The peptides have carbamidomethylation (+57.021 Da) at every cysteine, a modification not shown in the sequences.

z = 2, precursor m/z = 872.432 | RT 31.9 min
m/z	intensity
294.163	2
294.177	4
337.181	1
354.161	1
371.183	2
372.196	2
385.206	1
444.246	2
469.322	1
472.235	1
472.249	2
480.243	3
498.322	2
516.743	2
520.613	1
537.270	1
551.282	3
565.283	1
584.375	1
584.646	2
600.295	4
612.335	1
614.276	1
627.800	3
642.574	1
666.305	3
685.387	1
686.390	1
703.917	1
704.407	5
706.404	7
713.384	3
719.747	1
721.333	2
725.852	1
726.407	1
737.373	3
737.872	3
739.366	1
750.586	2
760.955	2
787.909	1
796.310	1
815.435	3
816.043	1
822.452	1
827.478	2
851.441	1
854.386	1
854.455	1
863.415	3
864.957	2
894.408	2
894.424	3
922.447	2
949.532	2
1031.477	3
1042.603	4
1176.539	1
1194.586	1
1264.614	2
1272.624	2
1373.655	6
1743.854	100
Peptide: DGVVTQLHVEDAGQ[Deamidated]FK - 80%
Identified fragments: {"294.177": "y2", "444.246": "a5", "472.235": "b5", "480.243": "y4", "551.282": "y5", "600.295": "b6", "627.800": "y11-H2O++", "666.305": "y6", "685.387": "a7", "713.384": "b7", "725.852": "b14++", "863.415": "p-H2O++", "894.424": "y8", "1031.477": "y9", "1176.539": "b11-NH3", "1264.614": "b12", "1272.624": "y11", "1373.655": "y12", "1743.854": "p"}

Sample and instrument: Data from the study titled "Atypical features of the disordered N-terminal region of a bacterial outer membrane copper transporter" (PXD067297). Species sampled: Caulobacter vibrioides NA1000. Conditions of this sample: strain: NA1000; medium: PYE. Peptides were produced with trypsin as the protease. Measurements were performed with timsTOF Pro as the instrument.